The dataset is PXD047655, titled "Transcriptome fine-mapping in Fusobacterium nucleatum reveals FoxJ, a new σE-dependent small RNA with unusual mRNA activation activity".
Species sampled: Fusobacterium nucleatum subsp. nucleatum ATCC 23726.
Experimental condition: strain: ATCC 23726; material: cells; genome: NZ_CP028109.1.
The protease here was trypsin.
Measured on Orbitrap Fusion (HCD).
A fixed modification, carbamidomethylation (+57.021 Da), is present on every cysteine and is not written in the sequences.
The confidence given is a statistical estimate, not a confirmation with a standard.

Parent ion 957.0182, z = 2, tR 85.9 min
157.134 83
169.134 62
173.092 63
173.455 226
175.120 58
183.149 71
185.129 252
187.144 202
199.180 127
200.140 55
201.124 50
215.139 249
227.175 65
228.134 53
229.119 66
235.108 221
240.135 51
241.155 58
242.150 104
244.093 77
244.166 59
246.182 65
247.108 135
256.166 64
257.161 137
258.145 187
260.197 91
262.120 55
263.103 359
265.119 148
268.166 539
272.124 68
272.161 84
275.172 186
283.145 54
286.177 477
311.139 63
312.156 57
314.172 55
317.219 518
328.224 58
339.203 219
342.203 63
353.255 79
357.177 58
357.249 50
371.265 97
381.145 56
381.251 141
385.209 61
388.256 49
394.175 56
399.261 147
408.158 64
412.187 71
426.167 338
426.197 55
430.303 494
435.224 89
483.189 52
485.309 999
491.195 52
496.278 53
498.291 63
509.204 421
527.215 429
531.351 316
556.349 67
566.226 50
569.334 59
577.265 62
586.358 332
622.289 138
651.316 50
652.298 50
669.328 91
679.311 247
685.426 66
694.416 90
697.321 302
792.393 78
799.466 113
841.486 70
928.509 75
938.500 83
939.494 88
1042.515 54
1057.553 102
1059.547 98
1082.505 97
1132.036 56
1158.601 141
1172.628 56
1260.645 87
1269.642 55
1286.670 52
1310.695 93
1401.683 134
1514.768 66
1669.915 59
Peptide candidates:
1) IATLLDQTEENVTPLQK [99%]
Mods: none
Elemental formula: C83H141N21O30
From protein: Putative calcium-translocating P-type ATPase, PMCA-type (HMPREF0397_0157, D5RAC2)
Taxon: Fusobacterium nucleatum
Observed mass: 1912.022 Da
Interpreted peaks: a2 (157.134), b2 (185.129), y2-18 (257.161), y2-17 (258.145), b3-18 (268.166), y2 (275.172), b3 (286.177), int. TLL (328.224), int. PLQ (339.203), int. LLD (342.203), int. LDQ (357.177), a4 (371.265), b4-18 (381.251), y3 (388.256), b4 (399.261), y4 (485.309), y5-17 (569.334), y5 (586.358), y6 (685.426), y7 (799.466), y8 (928.509), y9 (1057.553), y10 (1158.601), y11-17 (1269.642), y11 (1286.670), y12 (1401.683), y13 (1514.768)